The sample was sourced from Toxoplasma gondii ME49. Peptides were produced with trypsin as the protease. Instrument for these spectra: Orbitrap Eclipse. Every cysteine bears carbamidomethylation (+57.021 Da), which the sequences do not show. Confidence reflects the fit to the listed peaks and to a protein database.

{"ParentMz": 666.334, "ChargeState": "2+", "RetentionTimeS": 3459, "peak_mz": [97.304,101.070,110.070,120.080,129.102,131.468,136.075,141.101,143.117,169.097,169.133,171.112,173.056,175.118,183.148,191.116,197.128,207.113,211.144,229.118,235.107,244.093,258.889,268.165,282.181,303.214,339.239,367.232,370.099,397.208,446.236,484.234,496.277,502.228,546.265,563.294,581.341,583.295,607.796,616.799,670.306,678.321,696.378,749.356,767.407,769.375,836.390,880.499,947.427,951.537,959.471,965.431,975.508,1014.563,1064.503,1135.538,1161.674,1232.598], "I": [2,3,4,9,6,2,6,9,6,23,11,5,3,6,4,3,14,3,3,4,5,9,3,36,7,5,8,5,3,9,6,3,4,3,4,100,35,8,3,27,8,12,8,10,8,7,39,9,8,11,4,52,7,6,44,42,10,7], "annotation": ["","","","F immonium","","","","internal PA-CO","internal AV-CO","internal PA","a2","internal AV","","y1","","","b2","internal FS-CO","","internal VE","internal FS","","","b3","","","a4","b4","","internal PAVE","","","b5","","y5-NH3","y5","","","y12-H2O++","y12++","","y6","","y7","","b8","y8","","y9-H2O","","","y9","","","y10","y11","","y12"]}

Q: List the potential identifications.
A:
* VPAVESADPFSGR: confident